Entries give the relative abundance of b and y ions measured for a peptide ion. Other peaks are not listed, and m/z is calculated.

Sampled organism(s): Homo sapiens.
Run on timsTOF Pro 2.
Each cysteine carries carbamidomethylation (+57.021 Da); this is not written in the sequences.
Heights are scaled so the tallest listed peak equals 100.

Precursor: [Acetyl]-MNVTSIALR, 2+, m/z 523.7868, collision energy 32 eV
288.101[24] b(2)
359.240[10] y(3)
387.170[22] b(3)
472.324[31] y(4)
488.217[29] b(4)
559.356[18] y(5)
660.404[100] y(6)
759.472[17] y(7)
873.515[12] y(8)

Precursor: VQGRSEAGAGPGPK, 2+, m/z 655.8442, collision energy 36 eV
244.166[71] y(2)
301.187[52] y(3)
526.298[71] y(6)
583.320[100] y(7)
657.331[56] b(6)
785.390[60] b(8)
856.427[40] b(9)

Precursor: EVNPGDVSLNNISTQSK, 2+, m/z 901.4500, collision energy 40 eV
343.161[52] b(3)
362.203[100] y(3)
497.235[62] b(5)
550.283[64] y(5)
612.262[73] b(6)
711.331[76] b(7)
777.410[69] y(7)
891.453[33] y(8)
911.447[32] b(9)
1004.537[47] y(9)
1025.490[29] b(10)
1091.569[61] y(10)
1190.638[53] y(11)
1459.739[6] y(14)

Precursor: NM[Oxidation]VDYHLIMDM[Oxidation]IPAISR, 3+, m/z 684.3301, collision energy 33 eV
375.235[100] y(3)
446.272[65] y(4)
543.325[52] y(5)
567.260[54] b(9) 2+
656.409[26] y(6)
788.405[60] y(13) 2+
845.918[52] y(14) 2+
1002.471[28] b(8)
1049.512[70] y(9)
1162.596[45] y(10)

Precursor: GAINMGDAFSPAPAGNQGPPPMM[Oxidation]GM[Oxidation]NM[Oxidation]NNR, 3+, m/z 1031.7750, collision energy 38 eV
403.205[40] y(3)
487.233[83] b(5)
508.191[56] y(8) 2+
670.764[60] y(11) 2+
719.291[33] y(12) 2+
730.319[57] b(8)
747.801[58] y(13) 2+
811.831[100] y(14) 2+
868.340[22] y(7)
964.419[31] b(10)
981.408[63] y(18) 2+
1015.375[22] y(8)
1065.453[41] y(20) 2+
1108.969[54] y(21) 2+
1132.509[53] b(12)
1229.562[34] b(13)
1304.046[56] y(25) 2+
1369.566[30] y(26) 2+
1599.722[11] b(17)

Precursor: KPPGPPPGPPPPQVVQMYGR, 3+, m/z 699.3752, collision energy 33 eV
287.671[3] b(6) 2+
336.197[75] b(7) 2+
364.708[84] b(8) 2+
377.189[11] y(6) 2+
380.229[42] b(4)
395.204[21] y(3)
413.235[49] b(9) 2+
426.723[56] y(7) 2+
461.761[55] b(10) 2+
477.282[46] b(5)
510.287[71] b(11) 2+
526.244[58] y(4)
539.279[63] y(9) 2+
558.814[32] b(12) 2+
574.335[19] b(6)
587.805[46] y(10) 2+
622.843[40] b(13) 2+
636.332[82] y(11) 2+
654.303[100] y(5)
671.388[27] b(7)
672.377[85] b(14) 2+
684.858[58] y(12) 2+
713.369[12] y(13) 2+
721.911[58] b(15) 2+
728.409[52] b(8)
753.371[39] y(6)
810.422[51] y(15) 2+
825.462[48] b(9)
852.440[41] y(7)
858.948[76] y(16) 2+
887.459[40] y(17) 2+
922.515[56] b(10)
980.498[34] y(8)
1077.551[32] y(9)
1174.604[30] y(10)
1244.679[37] b(13)
1271.656[19] y(11)

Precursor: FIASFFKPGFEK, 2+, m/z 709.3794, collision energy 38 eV
261.160[54] b(2)
276.155[90] y(2)
332.197[49] b(3)
419.229[51] b(4)
423.224[89] y(3)
480.245[48] y(4)
577.298[100] y(5)
705.393[77] y(6)
713.366[85] b(6)
852.461[54] y(7)
999.530[29] y(8)
1086.562[53] y(9)
1157.599[20] y(10)

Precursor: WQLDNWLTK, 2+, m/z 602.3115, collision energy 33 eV
315.145[28] b(2)
361.245[40] y(3)
543.256[31] b(4)
547.324[15] y(4)
661.367[16] y(5)
776.394[57] y(6)
889.478[100] y(7)
1017.536[34] y(8)

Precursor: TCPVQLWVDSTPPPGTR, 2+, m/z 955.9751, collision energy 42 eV
262.086[56] b(2)
527.294[35] y(5)
586.265[33] b(5)
624.346[100] y(6)
699.349[37] b(6)
725.394[39] y(7)
812.426[45] y(8)
885.429[33] b(7)
927.453[71] y(9)
1026.521[16] y(10)
1186.556[45] b(10)
1212.601[32] y(11)
1325.685[50] y(12)
1453.743[34] y(13)

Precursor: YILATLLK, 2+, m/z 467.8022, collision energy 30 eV
260.197[33] y(2)
277.155[39] b(2)
373.281[21] y(3)
390.239[15] b(3)
474.329[40] y(4)
545.366[51] y(5)
562.324[19] b(5)
658.450[100] y(6)
675.408[27] b(6)
771.534[26] y(7)